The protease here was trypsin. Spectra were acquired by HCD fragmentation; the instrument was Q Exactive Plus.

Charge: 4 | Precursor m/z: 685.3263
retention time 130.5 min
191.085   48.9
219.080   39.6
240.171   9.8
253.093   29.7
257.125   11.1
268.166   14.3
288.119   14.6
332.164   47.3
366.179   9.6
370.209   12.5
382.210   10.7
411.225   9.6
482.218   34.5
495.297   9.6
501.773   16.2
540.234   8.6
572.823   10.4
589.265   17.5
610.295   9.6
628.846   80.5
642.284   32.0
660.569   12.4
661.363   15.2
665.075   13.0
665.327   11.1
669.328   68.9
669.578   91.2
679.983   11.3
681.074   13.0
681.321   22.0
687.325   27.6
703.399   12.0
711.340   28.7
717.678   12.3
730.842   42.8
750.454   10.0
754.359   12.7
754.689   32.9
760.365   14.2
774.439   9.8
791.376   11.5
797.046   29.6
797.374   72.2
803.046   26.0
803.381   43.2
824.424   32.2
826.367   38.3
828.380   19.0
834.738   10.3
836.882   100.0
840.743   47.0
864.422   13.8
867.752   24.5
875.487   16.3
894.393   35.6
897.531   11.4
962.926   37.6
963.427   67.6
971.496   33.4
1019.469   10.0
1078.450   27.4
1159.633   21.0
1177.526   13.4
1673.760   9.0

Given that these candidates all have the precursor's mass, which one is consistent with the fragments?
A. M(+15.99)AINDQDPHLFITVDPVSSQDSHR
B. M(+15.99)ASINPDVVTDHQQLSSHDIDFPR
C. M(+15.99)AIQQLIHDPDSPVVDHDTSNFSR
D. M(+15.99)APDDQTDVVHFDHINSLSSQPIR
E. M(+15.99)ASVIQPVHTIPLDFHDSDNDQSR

Option C, M(+15.99)AIQQLIHDPDSPVVDHDTSNFSR. Match counts for b and y ions: 6 for A, 4 for B, 23 for C, 4 for D and 3 for E.

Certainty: 0.99
Interpreted peaks: 191.085 a2+; 219.080 b2+; 253.093 HD internal; 257.125 QQ internal; 268.166 b3-CH4SO+; 332.164 b3+; 366.179 IHD internal; 370.209 IQQ internal; 411.225 PVVD internal; 482.218 y8++; 589.265 y10++; 610.295 y5+; 642.284 y17+++; 669.328 parent-CH4SO++++; 669.578 parent-CH4SO++++ iso1; 679.983 y18+++; 681.074 parent-NH3++++; 681.321 parent-NH3++++ iso1; 687.325 y12++; 711.340 y6+; 717.678 y19+++; 730.842 y13++; 750.454 b7-CH4SO+; 760.365 y20+++; 803.046 y21+++; 803.381 y21+++ iso1; 826.367 y7+; 836.882 y15++; 840.743 y22+++; 864.422 y23+++; 894.393 y16++; 962.926 y17++; 963.427 y8+; 1019.469 y18++; 1078.450 y9+; 1177.526 y10+